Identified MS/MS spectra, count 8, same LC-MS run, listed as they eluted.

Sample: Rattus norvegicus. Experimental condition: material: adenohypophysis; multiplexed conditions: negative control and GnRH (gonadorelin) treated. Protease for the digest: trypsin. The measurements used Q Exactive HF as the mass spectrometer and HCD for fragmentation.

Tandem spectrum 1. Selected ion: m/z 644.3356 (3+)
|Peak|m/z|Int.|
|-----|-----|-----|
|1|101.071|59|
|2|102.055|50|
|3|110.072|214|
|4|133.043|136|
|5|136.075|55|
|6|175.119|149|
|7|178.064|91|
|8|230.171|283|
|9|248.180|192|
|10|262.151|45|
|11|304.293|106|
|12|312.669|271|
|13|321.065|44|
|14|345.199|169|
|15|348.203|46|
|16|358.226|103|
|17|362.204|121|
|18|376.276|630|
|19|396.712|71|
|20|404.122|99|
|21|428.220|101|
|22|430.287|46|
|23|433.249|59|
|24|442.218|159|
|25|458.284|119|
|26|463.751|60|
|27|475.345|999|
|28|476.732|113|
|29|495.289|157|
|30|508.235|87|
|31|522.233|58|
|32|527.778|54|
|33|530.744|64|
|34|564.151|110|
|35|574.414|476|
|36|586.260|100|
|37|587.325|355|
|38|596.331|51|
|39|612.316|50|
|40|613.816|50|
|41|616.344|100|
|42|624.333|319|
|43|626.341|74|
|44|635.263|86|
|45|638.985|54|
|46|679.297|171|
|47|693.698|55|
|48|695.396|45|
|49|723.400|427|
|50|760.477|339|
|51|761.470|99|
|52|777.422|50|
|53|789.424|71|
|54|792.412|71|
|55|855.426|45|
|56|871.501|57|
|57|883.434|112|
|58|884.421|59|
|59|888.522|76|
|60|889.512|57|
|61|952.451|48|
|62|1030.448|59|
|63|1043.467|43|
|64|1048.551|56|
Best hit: [TMT6plex]-QHEVC[Carbamidomethyl]C[Carbamidomethyl]QDAVVK[TMT6plex]
Probability: 0.99
Precursor error: +2.2 ppm
Backbone bonds with an ion: 10 of 11
Protein's organism: Rattus norvegicus
Peak assignments:
m/z 376.276: y1+
m/z 475.345: y2+
m/z 574.414: y3+
m/z 760.477: y5+
m/z 358.226: b1+
m/z 495.289: b2+
m/z 624.333: b3+
m/z 312.669: b3++
m/z 723.400: b4+
m/z 362.204: b4++
m/z 883.434: b5+
m/z 442.218: b5++
m/z 1043.467: b6+
m/z 522.233: b6++
m/z 586.260: b7++
m/z 679.297: b9++
m/z 871.501: y6-NH3+
m/z 635.263: b8-NH3++
m/z 596.331: a3+
m/z 404.122: int. C[Carbamidomethyl]QD
m/z 564.151: int. C[Carbamidomethyl]C[Carbamidomethyl]QD
m/z 101.071: imm(Q)
m/z 102.055: imm(E)
m/z 110.072: imm(H)
m/z 133.043: imm(C(cam))
m/z 230.171: whole tag

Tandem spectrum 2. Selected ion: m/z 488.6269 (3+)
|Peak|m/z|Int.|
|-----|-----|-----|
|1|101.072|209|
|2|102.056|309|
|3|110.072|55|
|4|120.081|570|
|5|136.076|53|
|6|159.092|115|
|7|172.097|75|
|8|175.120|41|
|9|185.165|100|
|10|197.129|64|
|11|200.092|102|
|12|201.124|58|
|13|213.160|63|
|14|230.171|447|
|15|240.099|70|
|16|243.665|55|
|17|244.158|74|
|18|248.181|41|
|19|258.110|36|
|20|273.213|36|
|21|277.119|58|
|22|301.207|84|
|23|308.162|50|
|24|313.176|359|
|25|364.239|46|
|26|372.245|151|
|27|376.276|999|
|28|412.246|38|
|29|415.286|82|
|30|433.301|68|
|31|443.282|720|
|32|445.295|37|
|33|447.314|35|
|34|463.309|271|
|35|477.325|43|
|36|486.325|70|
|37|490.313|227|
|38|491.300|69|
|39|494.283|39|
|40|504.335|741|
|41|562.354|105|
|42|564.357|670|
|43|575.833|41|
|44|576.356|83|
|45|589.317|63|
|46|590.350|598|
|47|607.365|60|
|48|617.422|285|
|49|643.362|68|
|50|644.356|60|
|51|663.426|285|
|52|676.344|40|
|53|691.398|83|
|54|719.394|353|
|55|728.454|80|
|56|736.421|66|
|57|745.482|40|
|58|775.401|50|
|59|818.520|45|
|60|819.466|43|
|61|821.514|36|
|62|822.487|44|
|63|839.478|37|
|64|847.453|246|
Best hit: [TMT6plex]-AAAFEQLQK[TMT6plex]
Probability: 0.99
Precursor error: +2.7 ppm
Backbone bonds with an ion: 8 of 8
Peak assignments:
m/z 376.276: y1+
m/z 504.335: y2+
m/z 617.422: y3+
m/z 745.482: y4+
m/z 301.207: b1+
m/z 372.245: b2+
m/z 443.282: b3+
m/z 590.350: b4+
m/z 719.394: b5+
m/z 847.453: b6+
m/z 486.325: y2-H2O+
m/z 244.158: y2-NH3++
m/z 728.454: y4-NH3+
m/z 273.213: a1+
m/z 415.286: a3+
m/z 562.354: a4+
m/z 691.398: a5+
m/z 240.099: int. EQ-H2O
m/z 258.110: int. EQ
m/z 277.119: int. FE
m/z 101.072: imm(Q)
m/z 102.056: imm(E)
m/z 120.081: imm(F)
m/z 230.171: whole tag

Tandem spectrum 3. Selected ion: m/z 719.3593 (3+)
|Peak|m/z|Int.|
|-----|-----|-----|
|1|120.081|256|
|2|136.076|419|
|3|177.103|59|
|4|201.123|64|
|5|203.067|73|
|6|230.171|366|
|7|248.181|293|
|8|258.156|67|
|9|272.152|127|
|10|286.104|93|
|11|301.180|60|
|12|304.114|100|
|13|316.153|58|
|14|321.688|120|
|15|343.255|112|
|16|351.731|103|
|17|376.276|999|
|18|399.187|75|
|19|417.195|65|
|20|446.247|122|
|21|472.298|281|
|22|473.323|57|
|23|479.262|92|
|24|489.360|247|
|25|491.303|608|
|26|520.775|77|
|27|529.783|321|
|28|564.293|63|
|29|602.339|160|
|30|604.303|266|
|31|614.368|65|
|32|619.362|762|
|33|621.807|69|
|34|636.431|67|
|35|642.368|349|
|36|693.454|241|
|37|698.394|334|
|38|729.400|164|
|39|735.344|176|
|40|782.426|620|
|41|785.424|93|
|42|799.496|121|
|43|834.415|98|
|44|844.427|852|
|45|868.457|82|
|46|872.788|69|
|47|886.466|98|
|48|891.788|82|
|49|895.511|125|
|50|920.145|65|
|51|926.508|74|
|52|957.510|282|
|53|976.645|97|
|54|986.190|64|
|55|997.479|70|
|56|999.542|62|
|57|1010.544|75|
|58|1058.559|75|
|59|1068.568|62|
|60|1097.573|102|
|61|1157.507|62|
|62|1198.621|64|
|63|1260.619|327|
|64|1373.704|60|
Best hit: [TMT6plex]-IPDTETLC[Carbamidomethyl]YVMPSSSAR
Probability: 0.90
Precursor error: +3.2 ppm
Backbone bonds with an ion: 8 of 16
Protein's organism: Rattus norvegicus
Peak assignments:
m/z 604.303: y6+
m/z 735.344: y7+
m/z 834.415: y8+
m/z 997.479: y9+
m/z 1157.507: y10+
m/z 343.255: b1+
m/z 785.424: b5+
m/z 886.466: b6+
m/z 999.542: b7+
m/z 868.457: b6-H2O+
m/z 136.076: imm(Y)
m/z 230.171: whole tag
Probably co-isolated: [TMT6plex]-ESPVSDLTSDLYQDK[TMT6plex] [z=3] - y1+ 376.276, b2+ 446.247, y2+ 491.303, y3+ 619.362, b4+ 642.368, b5+ 729.400, y4+ 782.426, b6+ 844.427, y5+ 895.511, b7+ 957.510, b8+ 1058.559, y7+ 1097.573, y8+ 1198.621, b10+ 1260.619, b11+ 1373.704

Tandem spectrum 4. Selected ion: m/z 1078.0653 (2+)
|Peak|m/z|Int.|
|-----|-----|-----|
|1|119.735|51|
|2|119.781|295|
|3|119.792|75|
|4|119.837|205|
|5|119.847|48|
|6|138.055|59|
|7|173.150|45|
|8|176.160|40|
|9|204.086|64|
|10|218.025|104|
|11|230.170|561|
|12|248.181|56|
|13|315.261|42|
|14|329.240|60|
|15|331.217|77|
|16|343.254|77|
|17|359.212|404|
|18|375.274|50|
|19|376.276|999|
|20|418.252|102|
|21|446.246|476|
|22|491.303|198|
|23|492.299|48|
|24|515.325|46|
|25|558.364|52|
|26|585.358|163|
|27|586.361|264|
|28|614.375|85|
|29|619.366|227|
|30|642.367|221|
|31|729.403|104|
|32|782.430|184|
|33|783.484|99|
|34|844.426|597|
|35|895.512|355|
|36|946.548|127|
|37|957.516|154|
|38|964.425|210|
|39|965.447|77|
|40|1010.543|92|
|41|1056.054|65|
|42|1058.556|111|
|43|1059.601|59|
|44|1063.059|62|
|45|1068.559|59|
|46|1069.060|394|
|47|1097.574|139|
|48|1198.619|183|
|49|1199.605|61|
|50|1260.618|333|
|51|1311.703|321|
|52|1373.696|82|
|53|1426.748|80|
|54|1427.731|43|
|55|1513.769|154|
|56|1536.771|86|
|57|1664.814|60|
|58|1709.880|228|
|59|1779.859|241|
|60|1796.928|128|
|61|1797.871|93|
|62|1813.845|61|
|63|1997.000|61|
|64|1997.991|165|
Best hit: [TMT6plex]-ESPVSDLTSDLYQDK[TMT6plex]
Probability: 0.99
Precursor error: +2.9 ppm
Backbone bonds with an ion: 13 of 14
Protein's organism: Rattus norvegicus
Peak assignments:
m/z 376.276: y1+
m/z 491.303: y2+
m/z 619.366: y3+
m/z 782.430: y4+
m/z 895.512: y5+
m/z 1010.543: y6+
m/z 1097.574: y7+
m/z 1198.619: y8+
m/z 1311.703: y9+
m/z 1426.748: y10+
m/z 1513.769: y11+
m/z 1709.880: y13+
m/z 1796.928: y14+
m/z 359.212: b1+
m/z 446.246: b2+
m/z 642.367: b4+
m/z 729.403: b5+
m/z 844.426: b6+
m/z 957.516: b7+
m/z 1058.556: b8+
m/z 1260.618: b10+
m/z 1373.696: b11+
m/z 1536.771: b12+
m/z 1664.814: b13+
m/z 1779.859: b14+
m/z 331.217: a1+
m/z 418.252: a2+
m/z 614.375: a4+
m/z 1069.060: parent-H2O++
m/z 230.170: whole tag

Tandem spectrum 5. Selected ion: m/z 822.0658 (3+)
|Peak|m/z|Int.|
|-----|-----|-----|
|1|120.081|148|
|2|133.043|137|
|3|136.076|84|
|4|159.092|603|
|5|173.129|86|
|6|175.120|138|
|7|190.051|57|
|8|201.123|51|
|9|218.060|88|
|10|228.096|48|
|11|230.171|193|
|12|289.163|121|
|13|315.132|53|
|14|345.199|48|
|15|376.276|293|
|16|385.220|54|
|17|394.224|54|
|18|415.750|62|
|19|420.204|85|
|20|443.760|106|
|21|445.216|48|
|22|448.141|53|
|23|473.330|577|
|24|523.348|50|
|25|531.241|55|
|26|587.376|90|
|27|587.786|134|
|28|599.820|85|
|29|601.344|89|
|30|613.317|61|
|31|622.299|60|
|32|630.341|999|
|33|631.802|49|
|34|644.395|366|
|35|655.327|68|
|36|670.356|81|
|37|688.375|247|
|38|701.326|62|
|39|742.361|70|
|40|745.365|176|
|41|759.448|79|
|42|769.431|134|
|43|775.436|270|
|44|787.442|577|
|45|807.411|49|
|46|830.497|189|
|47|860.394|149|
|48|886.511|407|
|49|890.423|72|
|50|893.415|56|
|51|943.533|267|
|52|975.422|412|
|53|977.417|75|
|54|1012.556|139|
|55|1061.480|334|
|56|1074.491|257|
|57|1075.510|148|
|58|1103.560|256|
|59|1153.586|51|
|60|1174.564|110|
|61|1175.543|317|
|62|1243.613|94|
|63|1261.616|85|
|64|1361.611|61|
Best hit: [TMT6plex]-ELESVVGC[Carbamidomethyl]WTVDDDPLMNR
Probability: 0.99
Precursor error: +5.8 ppm
Backbone bonds with an ion: 15 of 18
Protein's organism: Rattus norvegicus
Peak assignments:
m/z 175.120: y1+
m/z 289.163: y2+
m/z 420.204: y3+
m/z 630.341: y5+
m/z 745.365: y6+
m/z 860.394: y7+
m/z 975.422: y8+
m/z 1074.491: y9+
m/z 1175.543: y10+
m/z 1361.611: y11+
m/z 601.344: b3+
m/z 688.375: b4+
m/z 787.442: b5+
m/z 886.511: b6+
m/z 943.533: b7+
m/z 1103.560: b8+
m/z 613.317: y5-NH3+
m/z 670.356: b4-H2O+
m/z 769.431: b5-H2O+
m/z 759.448: a5+
m/z 173.129: int. TV-CO
m/z 201.123: int. TV
m/z 218.060: int. GC[Carbamidomethyl]
m/z 133.043: imm(C(cam))
m/z 159.092: imm(W)
m/z 230.171: whole tag

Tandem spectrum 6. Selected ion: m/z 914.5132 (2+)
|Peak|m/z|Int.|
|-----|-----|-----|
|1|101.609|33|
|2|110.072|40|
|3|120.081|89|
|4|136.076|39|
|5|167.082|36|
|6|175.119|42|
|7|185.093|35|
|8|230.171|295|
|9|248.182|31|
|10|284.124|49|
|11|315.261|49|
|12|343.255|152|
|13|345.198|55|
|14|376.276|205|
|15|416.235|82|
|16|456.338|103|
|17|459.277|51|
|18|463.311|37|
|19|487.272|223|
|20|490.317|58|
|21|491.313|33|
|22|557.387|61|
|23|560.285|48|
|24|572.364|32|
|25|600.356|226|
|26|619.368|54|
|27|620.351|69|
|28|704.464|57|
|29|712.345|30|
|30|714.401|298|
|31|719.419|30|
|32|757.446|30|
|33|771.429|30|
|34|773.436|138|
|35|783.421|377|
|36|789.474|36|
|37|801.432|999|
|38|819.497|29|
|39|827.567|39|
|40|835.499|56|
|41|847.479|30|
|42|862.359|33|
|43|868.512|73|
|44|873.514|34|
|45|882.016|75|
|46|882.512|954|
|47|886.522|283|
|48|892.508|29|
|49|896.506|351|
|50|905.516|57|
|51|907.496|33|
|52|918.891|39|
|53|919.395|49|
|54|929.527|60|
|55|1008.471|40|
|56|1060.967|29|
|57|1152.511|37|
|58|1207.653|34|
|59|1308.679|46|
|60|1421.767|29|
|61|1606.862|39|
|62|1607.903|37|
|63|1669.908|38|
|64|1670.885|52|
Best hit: [TMT6plex]-LLTFMGM[Oxidation]AVENK[TMT6plex]
Probability: 0.90
Precursor error: +4.3 ppm
Backbone bonds with an ion: 10 of 11
Protein's organism: Rattus norvegicus
Peak assignments:
m/z 376.276: y1+
m/z 490.317: y2+
m/z 619.368: y3+
m/z 789.474: y5+
m/z 343.255: b1+
m/z 456.338: b2+
m/z 557.387: b3+
m/z 704.464: b4+
m/z 835.499: b5+
m/z 892.508: b6+
m/z 929.527: y7-CH4SO+
m/z 1308.679: y10-CH4SO+
m/z 1421.767: y11-CH4SO+
m/z 315.261: a1+
m/z 882.512: parent-CH4SO++
m/z 905.516: parent-H2O++
m/z 120.081: imm(F)
m/z 230.171: whole tag

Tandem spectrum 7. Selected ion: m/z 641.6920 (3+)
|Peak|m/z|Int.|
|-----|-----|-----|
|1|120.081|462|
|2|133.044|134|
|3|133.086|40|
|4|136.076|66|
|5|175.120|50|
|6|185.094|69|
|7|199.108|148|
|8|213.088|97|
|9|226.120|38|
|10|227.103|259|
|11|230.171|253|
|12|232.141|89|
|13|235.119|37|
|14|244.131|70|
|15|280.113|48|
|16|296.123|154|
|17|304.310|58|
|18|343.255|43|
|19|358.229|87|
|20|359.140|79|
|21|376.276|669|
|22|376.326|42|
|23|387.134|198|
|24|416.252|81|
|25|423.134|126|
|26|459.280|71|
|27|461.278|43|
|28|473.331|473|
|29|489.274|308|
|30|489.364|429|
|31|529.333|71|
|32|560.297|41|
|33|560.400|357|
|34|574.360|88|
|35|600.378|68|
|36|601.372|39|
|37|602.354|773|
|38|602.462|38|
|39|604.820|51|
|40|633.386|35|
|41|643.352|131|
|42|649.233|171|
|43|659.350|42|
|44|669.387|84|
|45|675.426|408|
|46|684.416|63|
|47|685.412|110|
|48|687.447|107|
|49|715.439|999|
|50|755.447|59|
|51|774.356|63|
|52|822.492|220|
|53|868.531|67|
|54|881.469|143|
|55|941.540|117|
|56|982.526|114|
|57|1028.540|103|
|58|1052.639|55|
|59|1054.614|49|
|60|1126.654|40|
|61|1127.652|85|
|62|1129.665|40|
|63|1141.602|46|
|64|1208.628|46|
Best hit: [TMT6plex]-GAMLLPEC[Carbamidomethyl]FDALK[TMT6plex]
Probability: 0.99
Precursor error: +6.8 ppm
Backbone bonds with an ion: 10 of 12
Protein's organism: Rattus norvegicus
Peak assignments:
m/z 376.276: y1+
m/z 489.364: y2+
m/z 560.400: y3+
m/z 675.426: y4+
m/z 822.492: y5+
m/z 982.526: y6+
m/z 1208.628: y8+
m/z 604.820: y8++
m/z 358.229: b2+
m/z 489.274: b3+
m/z 602.354: b4+
m/z 715.439: b5+
m/z 941.540: b7+
m/z 461.278: a3+
m/z 574.360: a4+
m/z 687.447: a5+
m/z 199.108: int. PE-CO
m/z 227.103: int. PE
m/z 387.134: int. PEC[Carbamidomethyl]
m/z 423.134: int. C[Carbamidomethyl]FD
m/z 649.233: int. PEC[Carbamidomethyl]FD
m/z 120.081: imm(F)
m/z 133.044: imm(C(cam))
m/z 230.171: whole tag

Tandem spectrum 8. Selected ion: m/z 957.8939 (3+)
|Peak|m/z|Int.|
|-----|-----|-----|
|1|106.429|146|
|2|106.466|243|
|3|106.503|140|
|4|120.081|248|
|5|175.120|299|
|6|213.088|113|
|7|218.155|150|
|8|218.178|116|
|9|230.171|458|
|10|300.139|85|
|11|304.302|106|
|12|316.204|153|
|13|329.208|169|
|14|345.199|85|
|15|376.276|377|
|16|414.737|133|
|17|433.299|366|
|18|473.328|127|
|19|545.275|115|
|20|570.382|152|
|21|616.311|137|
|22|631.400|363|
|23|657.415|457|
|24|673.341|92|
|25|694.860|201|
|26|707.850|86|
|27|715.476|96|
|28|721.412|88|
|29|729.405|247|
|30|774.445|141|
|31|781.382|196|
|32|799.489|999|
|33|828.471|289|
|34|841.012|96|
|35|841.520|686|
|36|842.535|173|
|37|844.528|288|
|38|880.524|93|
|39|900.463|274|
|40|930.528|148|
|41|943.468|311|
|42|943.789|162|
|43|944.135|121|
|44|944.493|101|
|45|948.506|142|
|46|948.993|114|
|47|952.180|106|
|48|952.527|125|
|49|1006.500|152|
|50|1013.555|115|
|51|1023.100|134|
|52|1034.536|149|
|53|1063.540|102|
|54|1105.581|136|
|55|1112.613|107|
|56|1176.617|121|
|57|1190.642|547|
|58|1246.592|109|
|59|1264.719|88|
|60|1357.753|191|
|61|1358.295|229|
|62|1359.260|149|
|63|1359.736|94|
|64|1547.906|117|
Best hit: [TMT6plex]-DAEALVGQVLVK[TMT6plex]PYVSEVIVER
Probability: 0.99
Precursor error: +2.6 ppm
Backbone bonds with an ion: 11 of 21
Protein's organism: Rattus norvegicus
Peak assignments:
m/z 175.120: y1+
m/z 930.528: y8+
m/z 1190.642: y10+
m/z 1547.906: y11+
m/z 774.445: y11++
m/z 880.524: y13++
m/z 345.199: b1+
m/z 545.275: b3+
m/z 616.311: b4+
m/z 729.405: b5+
m/z 828.471: b6+
m/z 1013.555: b8+
m/z 1112.613: b9+
m/z 841.520: b12++
m/z 230.171: whole tag